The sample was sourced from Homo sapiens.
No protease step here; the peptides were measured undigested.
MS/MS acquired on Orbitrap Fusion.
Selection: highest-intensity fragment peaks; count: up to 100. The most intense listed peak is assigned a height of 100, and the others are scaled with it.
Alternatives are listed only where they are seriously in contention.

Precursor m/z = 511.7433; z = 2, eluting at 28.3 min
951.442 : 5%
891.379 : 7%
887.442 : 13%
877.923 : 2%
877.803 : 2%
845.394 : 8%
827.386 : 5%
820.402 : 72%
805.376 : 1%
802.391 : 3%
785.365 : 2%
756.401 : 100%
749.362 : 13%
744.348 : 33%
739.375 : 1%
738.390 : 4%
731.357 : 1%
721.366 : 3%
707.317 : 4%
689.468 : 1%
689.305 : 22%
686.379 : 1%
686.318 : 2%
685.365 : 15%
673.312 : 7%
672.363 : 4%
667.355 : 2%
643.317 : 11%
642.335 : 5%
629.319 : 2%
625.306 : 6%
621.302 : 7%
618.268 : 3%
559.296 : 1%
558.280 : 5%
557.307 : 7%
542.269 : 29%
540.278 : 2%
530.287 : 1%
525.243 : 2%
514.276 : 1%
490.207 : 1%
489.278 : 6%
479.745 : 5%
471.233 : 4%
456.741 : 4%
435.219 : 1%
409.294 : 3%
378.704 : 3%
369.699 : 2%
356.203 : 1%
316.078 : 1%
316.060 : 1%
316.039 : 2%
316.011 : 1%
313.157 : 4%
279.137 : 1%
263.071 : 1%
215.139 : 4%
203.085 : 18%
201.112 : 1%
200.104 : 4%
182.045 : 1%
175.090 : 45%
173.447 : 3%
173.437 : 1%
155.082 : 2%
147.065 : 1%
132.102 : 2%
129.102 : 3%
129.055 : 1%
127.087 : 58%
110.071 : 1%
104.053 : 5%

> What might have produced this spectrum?
#1 AMAQRADM(ox)L (confidence 99%)

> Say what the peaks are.
m/z 104.053: immonium M
m/z 132.102: y1
m/z 175.090: a2
m/z 203.085: b2
m/z 215.139: y2-64
m/z 279.137: y2
m/z 356.203: int(AQR)
m/z 471.233: int(QRAD)
m/z 479.745: parent-64^2
m/z 490.207: int(RADM(ox))
m/z 530.287: a5
m/z 540.278: b5-18
m/z 557.307: y5-64
m/z 558.280: b5
m/z 621.302: y5
m/z 629.319: b6
m/z 685.365: y6-64
m/z 731.357: y6-18
m/z 744.348: b7
m/z 749.362: y6
m/z 756.401: y7-64
m/z 802.391: y7-18
m/z 820.402: y7
m/z 827.386: b8-64
m/z 887.442: y8-64
m/z 891.379: b8
m/z 951.442: y8

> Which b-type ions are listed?
b2, b5, b6, b7 and b8.

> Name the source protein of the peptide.
Nuclear receptor corepressor 2 (NCOR2, Q9Y618), residues 1702 to 1710.